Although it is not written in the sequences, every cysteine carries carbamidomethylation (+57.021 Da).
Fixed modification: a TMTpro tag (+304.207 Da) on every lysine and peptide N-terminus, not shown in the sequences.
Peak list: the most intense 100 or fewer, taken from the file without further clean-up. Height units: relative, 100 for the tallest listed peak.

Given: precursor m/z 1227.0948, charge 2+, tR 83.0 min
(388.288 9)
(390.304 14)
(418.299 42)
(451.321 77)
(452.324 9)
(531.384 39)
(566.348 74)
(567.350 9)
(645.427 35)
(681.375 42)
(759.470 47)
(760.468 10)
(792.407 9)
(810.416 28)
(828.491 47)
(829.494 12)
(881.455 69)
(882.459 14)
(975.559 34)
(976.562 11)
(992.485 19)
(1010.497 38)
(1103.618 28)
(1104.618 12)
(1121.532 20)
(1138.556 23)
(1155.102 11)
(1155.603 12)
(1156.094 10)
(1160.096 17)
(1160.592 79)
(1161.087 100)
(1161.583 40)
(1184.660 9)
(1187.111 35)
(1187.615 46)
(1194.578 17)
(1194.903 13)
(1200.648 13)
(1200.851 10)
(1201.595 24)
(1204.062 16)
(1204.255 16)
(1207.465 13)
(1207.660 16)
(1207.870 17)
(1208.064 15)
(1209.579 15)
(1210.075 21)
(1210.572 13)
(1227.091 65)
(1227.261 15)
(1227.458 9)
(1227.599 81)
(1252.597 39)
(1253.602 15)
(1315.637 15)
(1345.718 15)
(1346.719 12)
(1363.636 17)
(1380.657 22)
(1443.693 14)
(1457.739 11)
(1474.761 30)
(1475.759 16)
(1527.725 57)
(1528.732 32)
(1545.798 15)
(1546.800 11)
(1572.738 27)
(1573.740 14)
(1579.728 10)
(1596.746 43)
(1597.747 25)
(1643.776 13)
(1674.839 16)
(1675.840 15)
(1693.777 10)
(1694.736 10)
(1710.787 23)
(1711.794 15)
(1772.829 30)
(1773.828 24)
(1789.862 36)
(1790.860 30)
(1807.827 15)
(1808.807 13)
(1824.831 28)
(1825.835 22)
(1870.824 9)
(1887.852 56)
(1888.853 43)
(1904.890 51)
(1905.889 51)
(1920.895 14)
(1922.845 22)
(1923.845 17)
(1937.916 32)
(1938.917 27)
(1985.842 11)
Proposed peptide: IINNS[Phospho]FQNQEAEDDK
Confidence in the match: 99%
Other candidates: none in contention
Mass error: -0.7 ppm | Matched intensity: 73% | Protein match: C2 domain-containing protein (PF3D7_0208100.1, O96168) | Organism: Plasmodium falciparum | Neutral mass: 2452.175 Da
Ion assignments: 451.32 y1+ | 566.35 y2+ | 681.38 y3+ | 810.42 y4+ | 881.46 y5+ | 1010.50 y6+ | 1138.56 y7+ | 1252.60 y8+ | 1380.66 y9+ | 1527.73 y10+ | 1694.74 y11+ | 418.30 b1+ | 531.38 b2+ | 645.43 b3+ | 759.47 b4+ | 1201.60 b7+ | 1315.64 b8+ | 1443.69 b9+ | 1572.74 b10+ | 1643.78 b11+ | 1772.83 b12+ | 1887.85 b13+ | 792.41 y4-H2O+ | 992.49 y6-H2O+ | 1121.53 y7-NH3+ | 1363.64 y9-NH3+ | 1596.75 y11-H3PO4+ | 1710.79 y12-H3PO4+ | 1824.83 y13-H3PO4+ | 1937.92 y14-H3PO4+ | 828.49 b5-H3PO4+ | 975.56 b6-H3PO4+ | 1103.62 b7-H3PO4+ | 1345.72 b9-H3PO4+ | 1474.76 b10-H3PO4+ | 1545.80 b11-H3PO4+ | 1674.84 b12-H3PO4+ | 1789.86 b13-H3PO4+ | 1870.82 b13-NH3+ | 1904.89 b14-H3PO4+ | 1985.84 b14-NH3+ | 390.30 a1+ | 1227.09 p++ | 452.32 y1+ isotope | 567.35 y2+ isotope | 760.47 b4+ isotope | 829.49 b5-H3PO4+ isotope | 882.46 y5+ isotope | 976.56 b6-H3PO4+ isotope | 1104.62 b7-H3PO4+ isotope | 1227.60 p++ isotope | 1253.60 y8+ isotope | 1346.72 b9-H3PO4+ isotope | 1475.76 b10-H3PO4+ isotope | 1528.73 y10+ isotope | 1546.80 b11-H3PO4+ isotope | 1573.74 b10+ isotope | 1597.75 y11-H3PO4+ isotope | 1675.84 b12-H3PO4+ isotope | 1711.79 y12-H3PO4+ isotope | 1773.83 b12+ isotope | 1790.86 b13-H3PO4+ isotope | 1825.84 y13-H3PO4+ isotope | 1888.85 b13+ isotope | 1905.89 b14-H3PO4+ isotope | 1938.92 y14-H3PO4+ isotope

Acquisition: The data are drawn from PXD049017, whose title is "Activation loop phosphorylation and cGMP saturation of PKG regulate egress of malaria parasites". This sample is of Plasmodium falciparum 3D7 origin. The sample: strain: 3D7; material: schizonts; treatment: compound 2 for 2 h then washout for 15 min; extract: phosphopeptides (SMOAC TiO2 and Fe-NTA), high pH reversed-phase fraction; tmt mix: PKG-GFP control, pkg T695A and pkg T695E lines (rapamycin treated), 3 biological x 2 technical replicates; fraction: 4. Proteins were digested with trypsin. Recorded with CID fragmentation (instrument: Orbitrap Eclipse).